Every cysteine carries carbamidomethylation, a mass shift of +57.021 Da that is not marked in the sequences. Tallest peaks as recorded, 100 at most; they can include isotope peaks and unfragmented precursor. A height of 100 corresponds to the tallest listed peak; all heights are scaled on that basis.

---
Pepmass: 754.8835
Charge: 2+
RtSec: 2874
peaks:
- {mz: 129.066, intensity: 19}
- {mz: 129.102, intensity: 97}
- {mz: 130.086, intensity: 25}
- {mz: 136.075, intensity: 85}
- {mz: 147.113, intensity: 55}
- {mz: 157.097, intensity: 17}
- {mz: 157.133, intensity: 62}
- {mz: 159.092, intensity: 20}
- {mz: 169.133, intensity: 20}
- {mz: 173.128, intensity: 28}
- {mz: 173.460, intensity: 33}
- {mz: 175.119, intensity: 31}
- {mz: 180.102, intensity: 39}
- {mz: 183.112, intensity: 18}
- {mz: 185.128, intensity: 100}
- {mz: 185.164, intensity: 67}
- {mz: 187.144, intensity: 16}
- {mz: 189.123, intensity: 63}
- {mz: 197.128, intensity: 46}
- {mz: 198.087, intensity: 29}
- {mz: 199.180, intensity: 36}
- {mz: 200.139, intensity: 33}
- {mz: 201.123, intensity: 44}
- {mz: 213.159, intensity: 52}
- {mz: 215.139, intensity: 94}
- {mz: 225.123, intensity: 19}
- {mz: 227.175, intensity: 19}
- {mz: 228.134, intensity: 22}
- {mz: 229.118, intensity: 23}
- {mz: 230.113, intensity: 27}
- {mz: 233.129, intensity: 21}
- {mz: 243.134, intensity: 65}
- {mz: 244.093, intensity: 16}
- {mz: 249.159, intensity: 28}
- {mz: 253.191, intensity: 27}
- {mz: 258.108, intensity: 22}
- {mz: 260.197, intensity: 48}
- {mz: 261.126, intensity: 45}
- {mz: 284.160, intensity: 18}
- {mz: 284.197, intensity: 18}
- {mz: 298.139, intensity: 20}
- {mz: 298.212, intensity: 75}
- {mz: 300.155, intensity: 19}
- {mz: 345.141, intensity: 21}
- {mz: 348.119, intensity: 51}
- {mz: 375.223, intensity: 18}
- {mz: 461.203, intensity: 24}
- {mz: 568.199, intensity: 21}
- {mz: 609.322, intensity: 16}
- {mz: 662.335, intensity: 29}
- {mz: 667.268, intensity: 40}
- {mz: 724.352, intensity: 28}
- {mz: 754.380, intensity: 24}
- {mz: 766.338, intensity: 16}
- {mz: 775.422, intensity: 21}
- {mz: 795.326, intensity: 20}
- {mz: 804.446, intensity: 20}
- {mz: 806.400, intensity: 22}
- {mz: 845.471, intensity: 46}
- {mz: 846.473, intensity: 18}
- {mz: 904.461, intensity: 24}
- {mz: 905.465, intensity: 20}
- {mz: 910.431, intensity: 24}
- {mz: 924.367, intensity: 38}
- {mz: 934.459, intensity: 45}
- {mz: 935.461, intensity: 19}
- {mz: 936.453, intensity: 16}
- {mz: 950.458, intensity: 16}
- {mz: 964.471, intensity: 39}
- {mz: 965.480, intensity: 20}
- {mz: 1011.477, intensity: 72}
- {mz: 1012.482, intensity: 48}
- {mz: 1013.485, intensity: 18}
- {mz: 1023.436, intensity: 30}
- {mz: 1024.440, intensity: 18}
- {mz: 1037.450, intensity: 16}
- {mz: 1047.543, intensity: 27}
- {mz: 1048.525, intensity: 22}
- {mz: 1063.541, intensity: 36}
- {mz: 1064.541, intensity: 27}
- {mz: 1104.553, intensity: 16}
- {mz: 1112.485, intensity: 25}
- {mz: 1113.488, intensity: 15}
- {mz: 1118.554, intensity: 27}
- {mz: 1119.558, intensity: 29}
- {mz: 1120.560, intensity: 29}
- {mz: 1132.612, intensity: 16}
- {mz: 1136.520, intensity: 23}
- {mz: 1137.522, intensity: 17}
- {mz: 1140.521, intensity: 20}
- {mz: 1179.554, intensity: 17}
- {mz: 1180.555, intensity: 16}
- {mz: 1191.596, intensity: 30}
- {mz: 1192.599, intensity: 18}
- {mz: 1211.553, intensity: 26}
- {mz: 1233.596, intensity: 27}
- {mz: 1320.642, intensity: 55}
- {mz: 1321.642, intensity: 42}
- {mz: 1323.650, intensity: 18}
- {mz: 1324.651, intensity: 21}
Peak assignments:
157.13,a_2
185.13,b_2
189.12,y_2
298.21,b_3
300.16,y_3-H2O
964.47,b_9
965.48,b_9 13C
1037.45,y_10-H2O
1063.54,b_10
1064.54,b_10 13C
1112.49,y_11
1113.49,y_11 13C
1120.56,b_11
1191.60,b_12
1192.60,b_12 13C
1211.55,y_12
1320.64,b_13
1321.64,b_13 13C
Match: LAIVGDEHEVGAELG
Est. probability: 70%
Runners-up: LALVGDEHEVGAELG 25%
The sequence fits with Ile and with Leu.
Measured neutral mass: 1507.752 Da

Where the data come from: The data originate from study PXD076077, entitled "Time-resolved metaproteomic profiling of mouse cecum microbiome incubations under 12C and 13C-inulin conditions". Proteins were subjected to digestion with trypsin. Instrument = Orbitrap Fusion; fragmentation = HCD.